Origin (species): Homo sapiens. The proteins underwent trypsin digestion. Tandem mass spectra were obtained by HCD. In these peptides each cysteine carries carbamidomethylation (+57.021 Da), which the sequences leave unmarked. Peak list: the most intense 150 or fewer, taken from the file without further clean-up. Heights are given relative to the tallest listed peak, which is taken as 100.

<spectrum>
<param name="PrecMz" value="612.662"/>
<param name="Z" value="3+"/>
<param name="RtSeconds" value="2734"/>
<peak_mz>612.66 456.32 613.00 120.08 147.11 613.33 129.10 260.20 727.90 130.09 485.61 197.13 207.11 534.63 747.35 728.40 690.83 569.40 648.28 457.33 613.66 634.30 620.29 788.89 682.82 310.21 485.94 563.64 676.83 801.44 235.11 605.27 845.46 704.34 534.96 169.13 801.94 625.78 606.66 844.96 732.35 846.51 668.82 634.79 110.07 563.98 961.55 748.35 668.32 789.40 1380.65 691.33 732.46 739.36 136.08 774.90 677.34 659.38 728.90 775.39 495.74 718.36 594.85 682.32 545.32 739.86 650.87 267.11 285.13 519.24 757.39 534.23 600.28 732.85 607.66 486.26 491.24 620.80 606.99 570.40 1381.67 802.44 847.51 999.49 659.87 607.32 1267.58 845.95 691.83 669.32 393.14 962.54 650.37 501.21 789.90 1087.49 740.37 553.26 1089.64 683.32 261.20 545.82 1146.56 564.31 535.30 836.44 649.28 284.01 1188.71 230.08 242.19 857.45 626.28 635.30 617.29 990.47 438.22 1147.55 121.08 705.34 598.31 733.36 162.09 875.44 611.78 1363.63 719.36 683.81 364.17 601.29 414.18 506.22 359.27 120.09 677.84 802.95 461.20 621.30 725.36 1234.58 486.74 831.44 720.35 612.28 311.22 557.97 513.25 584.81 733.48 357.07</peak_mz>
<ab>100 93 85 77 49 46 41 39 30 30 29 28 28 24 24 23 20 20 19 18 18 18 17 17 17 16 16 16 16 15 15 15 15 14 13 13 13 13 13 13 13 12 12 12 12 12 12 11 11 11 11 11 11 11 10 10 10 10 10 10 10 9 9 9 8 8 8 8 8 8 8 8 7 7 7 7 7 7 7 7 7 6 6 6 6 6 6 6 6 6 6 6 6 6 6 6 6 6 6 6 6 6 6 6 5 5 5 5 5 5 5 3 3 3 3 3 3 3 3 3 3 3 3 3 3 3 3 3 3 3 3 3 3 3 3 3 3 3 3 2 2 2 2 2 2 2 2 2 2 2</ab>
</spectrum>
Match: FSFHEVKDNYIPVIK
Match confidence: very high, 99%
Chemical formula: C88H130N20O23 | Theoretical neutral mass: 1834.9618 Da | Bond coverage: 14 of 14 | Precursor neutral mass: 1834.964 Da | Order taken from the database: none
Peak annotations: 110.07 -> imm(H); 120.08 -> imm(F); 121.08 -> imm(F) 13C; 129.10 -> y1-H2O+; 130.09 -> y1-NH3+; 136.08 -> imm(Y); 147.11 -> y1+; 169.13 -> int PV-CO; 197.13 -> int PV; 207.11 -> a2+; 230.08 -> int DN; 235.11 -> b2+; 242.19 -> y2-H2O+; 260.20 -> y2+; 261.20 -> y2+ 13C; 267.11 -> int HE; 285.13 -> int FH; 310.21 -> int IPV; 311.22 -> int IPV 13C; 359.27 -> y3+; 364.17 -> b3-H2O+; 393.14 -> int DNY; 414.18 -> int FHE; 438.22 -> b7++; 456.32 -> y4+; 457.33 -> y4+ 13C; 485.61 -> y12+++; 485.94 -> y12+++ 13C; 486.74 -> b8-H2O++; 491.24 -> a4+; 495.74 -> b8++; 501.21 -> int SFHE; 506.22 -> int DNYI; 519.24 -> b4+; 534.63 -> y13+++; 534.96 -> y13+++ 13C; 535.30 -> y13+++ 13C2; 545.32 -> y9++; 545.82 -> y9++ 13C; 563.64 -> y14+++; 563.98 -> y14+++ 13C; 564.31 -> y14+++ 13C2; 569.40 -> y5+; 570.40 -> y5+ 13C; 594.85 -> y10++; 606.66 -> parent-H2O+++; 606.99 -> parent-H2O+++ 13C; 607.32 -> parent-H2O+++ 13C2; 607.66 -> parent-H2O+++ 13C3; 612.66 -> parent+++; 613.00 -> parent+++ 13C; 613.33 -> parent+++ 13C2; 613.66 -> parent+++ 13C3; 625.78 -> b10-NH3++; 626.28 -> b10-NH3++ 13C; 634.30 -> b10++; 634.79 -> b10++ 13C; 648.28 -> b5+; 649.28 -> b5+ 13C; 650.37 -> y11-H2O++; 650.87 -> y11-NH3++; 659.38 -> y11++; 659.87 -> y11++ 13C; 682.32 -> b11-NH3++; 690.83 -> b11++; 691.33 -> b11++ 13C; 691.83 -> b11++ 13C2; 727.90 -> y12++; 728.40 -> y12++ 13C; 728.90 -> y12++ 13C2; 732.46 -> y6+; 739.36 -> b12++; 739.86 -> b12++ 13C; 740.37 -> b12++ 13C2; 747.35 -> b6+; 748.35 -> b6+ 13C; 788.89 -> b13++; 789.40 -> b13++ 13C; 789.90 -> b13++ 13C2; 801.44 -> y13++; 801.94 -> y13++ 13C; 802.44 -> y13++ 13C2; 836.44 -> b14-H2O++; 844.96 -> y14++; 845.46 -> y14++ 13C; 846.51 -> y7+; 857.45 -> b7-H2O+; 875.44 -> b7+; 961.55 -> y8+; 990.47 -> b8+; 1087.49 -> b9-NH3+; 1089.64 -> y9+; 1188.71 -> y10+; 1267.58 -> b10+; 1363.63 -> b11-NH3+; 1380.65 -> b11+